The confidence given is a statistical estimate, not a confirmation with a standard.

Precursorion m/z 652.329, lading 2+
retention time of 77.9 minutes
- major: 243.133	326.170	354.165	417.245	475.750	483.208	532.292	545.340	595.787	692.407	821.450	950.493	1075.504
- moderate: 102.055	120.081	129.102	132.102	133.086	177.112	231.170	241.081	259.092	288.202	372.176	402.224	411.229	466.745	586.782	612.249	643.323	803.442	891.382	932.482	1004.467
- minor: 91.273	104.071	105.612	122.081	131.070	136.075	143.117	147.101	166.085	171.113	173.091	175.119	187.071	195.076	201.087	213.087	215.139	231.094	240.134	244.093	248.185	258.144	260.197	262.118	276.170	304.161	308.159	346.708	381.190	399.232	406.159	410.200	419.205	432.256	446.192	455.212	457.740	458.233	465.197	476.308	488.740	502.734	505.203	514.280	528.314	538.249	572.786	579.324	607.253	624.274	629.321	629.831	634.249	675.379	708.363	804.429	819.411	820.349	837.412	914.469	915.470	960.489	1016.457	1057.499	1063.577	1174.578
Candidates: {"[Gln->pyro-Glu]-QEIEEFKERL": "secure, 99%"}
Formula: C58H90N14O20
Theoretical neutral mass: 1302.6456 Da
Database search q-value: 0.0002
Organism: Homo sapiens
Observed mass: 1302.643 Da
Residues whose order the peaks leave open: Q1-E2
Peak labels:
102.055 immonium E
120.081 immonium F
132.102 y1
213.087 a2
215.139 int. EI-28
240.134 int. KE-18
241.081 b2
243.133 int. EI
258.144 int. KE
259.092 int. EE
276.170 int. FK
288.202 y2
326.170 a3
346.708 y5(2+)
354.165 b3
372.176 int. EIE
399.232 y3-18
402.224 y6-18(2+)
406.159 int. EEF
411.229 y6(2+)
417.245 y3
455.212 a4
465.197 b4-18
466.745 y7-18(2+)
475.750 y7(2+)
483.208 b4
528.314 y4-17
532.292 y8(2+)
545.340 y4
586.782 b9(2+)
612.249 b5
643.323 prec-18(2+)
675.379 y5-17
692.407 y5
803.442 y6-18
804.429 y6-17
821.450 y6
932.482 y7-18
950.493 y7
1016.457 b8
1063.577 y8

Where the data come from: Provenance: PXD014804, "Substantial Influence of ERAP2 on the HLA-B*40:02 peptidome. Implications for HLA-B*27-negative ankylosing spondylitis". Origin (species): Homo sapiens. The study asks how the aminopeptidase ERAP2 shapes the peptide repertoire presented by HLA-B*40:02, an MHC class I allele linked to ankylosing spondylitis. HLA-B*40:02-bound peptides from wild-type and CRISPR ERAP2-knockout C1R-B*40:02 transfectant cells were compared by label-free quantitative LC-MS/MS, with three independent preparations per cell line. Conditions of this sample: strain: HMy2.C1R transfected with HLA-B*40:02; material: B lymphoblastoid cells; extract: HLA class I-bound peptides (W6/32 immunoaffinity, acid elution). Measurement was carried out with no protease digestion. Run on Q Exactive, fragmented with HCD.